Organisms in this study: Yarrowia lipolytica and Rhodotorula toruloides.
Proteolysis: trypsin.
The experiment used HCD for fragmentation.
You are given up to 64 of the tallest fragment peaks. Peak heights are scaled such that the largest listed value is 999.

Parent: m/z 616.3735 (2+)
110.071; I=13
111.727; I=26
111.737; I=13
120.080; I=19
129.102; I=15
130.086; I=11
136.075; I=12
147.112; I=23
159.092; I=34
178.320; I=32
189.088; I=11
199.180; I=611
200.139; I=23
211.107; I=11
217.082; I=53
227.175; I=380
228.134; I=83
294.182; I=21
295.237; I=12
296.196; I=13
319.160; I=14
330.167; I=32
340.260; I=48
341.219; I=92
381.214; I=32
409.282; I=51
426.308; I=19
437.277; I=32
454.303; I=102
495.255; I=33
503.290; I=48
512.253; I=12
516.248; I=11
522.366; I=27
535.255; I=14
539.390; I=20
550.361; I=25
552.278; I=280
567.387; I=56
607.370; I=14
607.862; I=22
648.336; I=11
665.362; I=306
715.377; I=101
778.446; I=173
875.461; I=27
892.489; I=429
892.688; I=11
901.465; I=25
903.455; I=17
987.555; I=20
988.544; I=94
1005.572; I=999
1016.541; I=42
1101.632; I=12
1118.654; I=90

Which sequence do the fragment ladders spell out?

Precursor (2+) at m/z 616.3735: neutral mass 1230.732 Da.

y ladder as read from the C-terminus, with water plus a proton (19.018) as the base:
y1 147.112: +128.094 = K
y2 294.182: +147.070 = F
y3 381.214: +87.032 = S
y4 495.255: +114.041 = N
y5 552.278: +57.023 = G
y6 665.362: +113.084 = L/I
y7 778.446: +113.084 = L/I
y8 892.489: +114.043 = N
y9 1005.572: +113.083 = L/I
y10 1118.654: +113.082 = L/I
Mass difference, last y ion to MH+: 113.09 = L/I

b series, N-terminal end first, starting from the mass of a proton (1.007):
b2 227.175: +226.168 = possibly L/I + L/I
b3 340.260: +113.085 = L/I
b4 454.303: +114.043 = N
b5 567.387: +113.084 = L/I

With a calculated mass of 1230.734 Da, IILNLLGNSFK is the matched peptide. The ladders do not distinguish L from I.

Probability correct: 0.99
Fragment ions: y(1) 147.11, y(2) 294.18, y(3) 381.21, y(4) 495.26, y(5) 552.28, y(6) 665.36, y(7) 778.45, y(8) 892.49, y(9) 1005.57, y(9)++ 503.29, y(10) 1118.65, b(2) 227.18, b(3) 340.26, b(4) 454.30, b(5) 567.39, y(1)-H2O 129.10, y(1)-NH3 130.09, y(5)-NH3 535.26, y(6)-NH3 648.34, y(8)-NH3 875.46, y(9)-H2O 987.56, y(9)-NH3 988.54, y(10)-NH3 1101.63, b(4)-NH3 437.28, b(5)-NH3 550.36, a(2) 199.18, a(4) 426.31, a(5) 539.39, prec-H2O++ 607.37, prec-NH3++ 607.86, LN-CO internal 200.14, LN internal 228.13, ILN internal 341.22, Imm-F 120.08